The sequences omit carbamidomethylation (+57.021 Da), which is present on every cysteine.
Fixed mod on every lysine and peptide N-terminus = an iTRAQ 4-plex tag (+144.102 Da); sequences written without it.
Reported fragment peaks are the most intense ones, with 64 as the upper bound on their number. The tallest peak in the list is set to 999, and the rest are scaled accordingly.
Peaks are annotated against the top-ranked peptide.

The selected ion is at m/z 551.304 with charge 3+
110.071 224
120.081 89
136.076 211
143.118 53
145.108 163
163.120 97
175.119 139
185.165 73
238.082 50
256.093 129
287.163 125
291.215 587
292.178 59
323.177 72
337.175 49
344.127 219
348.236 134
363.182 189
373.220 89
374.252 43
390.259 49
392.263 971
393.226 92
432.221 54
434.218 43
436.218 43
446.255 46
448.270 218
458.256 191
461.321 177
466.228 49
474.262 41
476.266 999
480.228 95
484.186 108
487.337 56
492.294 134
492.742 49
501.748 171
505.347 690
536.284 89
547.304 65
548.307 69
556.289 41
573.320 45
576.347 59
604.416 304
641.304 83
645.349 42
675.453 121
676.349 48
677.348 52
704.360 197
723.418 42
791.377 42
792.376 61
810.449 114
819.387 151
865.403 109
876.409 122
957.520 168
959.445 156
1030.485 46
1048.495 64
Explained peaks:
291.215	y1+ +K
392.263	y2+ +T
505.347	y3+ +I
604.416	y4+ +V
675.453	y5+ +A
363.182	b2+ +MS
476.266	b3+ +I
573.320	b4+ +P
704.360	b5+ +M
819.387	b6+ +D
876.409	b7+ +G
1048.495	b9+ +TA
374.252	y2-H2O+
487.337	y3-H2O+
458.256	b3-H2O+
959.445	b8-H2O+
1030.485	b9-H2O+
448.270	a3+
344.127	int PMD
145.108	intact tag
Best match: MSIPMDGTAVITK
Estimated confidence: confident
PTMs: only the fixed ones; Elemental formula: C66[13C]6H126N16[15N]2O21S2; Calculated mass: 1650.8928 Da; Share of listed intensity explained: 59%; Backbone bonds with an ion: 11 of 12; Protein: Calicin (Ccin, Q8CDE2)

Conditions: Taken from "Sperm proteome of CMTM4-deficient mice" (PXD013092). Biological source: Mus musculus. Sample conditions: material: sperm; itraq mix: Cmtm4 knockout and wild type. The peptides result from digestion with trypsin. Instrument = Q Exactive.